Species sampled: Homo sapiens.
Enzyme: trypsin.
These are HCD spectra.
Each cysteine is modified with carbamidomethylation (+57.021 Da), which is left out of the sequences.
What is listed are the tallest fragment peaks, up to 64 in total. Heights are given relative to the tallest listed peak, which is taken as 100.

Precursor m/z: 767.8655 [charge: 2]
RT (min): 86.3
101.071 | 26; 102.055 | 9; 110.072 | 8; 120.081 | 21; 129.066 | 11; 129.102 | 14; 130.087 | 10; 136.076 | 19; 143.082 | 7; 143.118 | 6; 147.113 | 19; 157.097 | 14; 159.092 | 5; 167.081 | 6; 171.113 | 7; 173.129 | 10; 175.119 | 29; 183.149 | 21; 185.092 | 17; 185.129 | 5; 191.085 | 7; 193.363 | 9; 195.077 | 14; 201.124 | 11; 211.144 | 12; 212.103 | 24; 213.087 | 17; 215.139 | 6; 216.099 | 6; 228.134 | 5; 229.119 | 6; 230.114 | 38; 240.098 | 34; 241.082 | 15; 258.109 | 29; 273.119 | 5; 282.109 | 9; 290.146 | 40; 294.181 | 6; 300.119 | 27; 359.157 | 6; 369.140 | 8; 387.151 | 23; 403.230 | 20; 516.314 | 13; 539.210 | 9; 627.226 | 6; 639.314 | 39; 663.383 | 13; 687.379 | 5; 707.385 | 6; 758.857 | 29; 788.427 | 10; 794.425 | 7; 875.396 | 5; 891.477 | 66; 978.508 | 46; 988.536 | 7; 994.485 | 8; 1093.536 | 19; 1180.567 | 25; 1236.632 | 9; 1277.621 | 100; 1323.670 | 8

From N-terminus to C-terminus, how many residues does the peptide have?
Residues: 13.

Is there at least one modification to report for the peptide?
Yes, the peptide carries deamidation on N12.

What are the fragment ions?
y1 175.119, y2 290.146, y3 403.230, y4 516.314, y5 663.383, y6 794.425, y7 891.477, y8 978.508, y9 1093.536, y10 1180.567, y11 1277.621, y11++ 639.314, b2 258.109, y2-NH3 273.119, b2-H2O 240.098, b2-NH3 241.082, b5-H2O 539.210, b6-NH3 627.226, a1 101.071, a2 230.114, p-H2O++ 758.857, int. PS-CO 157.097, int. PS-H2O 167.081, int. PS 185.092, int. IN[+0.9840]-CO 201.124, int. IN[+0.9840] 229.119, int. PSD-H2O 282.109, int. PSD 300.119, int. PSDS 387.151, Imm-E 102.055, Imm-F 120.081

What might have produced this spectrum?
{"QEPSDSPMFIIN[+0.9840]R": "almost certain, 99%"}

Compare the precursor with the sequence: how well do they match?
We calculate m/z 767.8639, so the error is +2.0 ppm.

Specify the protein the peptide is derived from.
Desmoglein-1 (DSG1, Q02413), residues 201 to 213.

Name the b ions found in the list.
b2.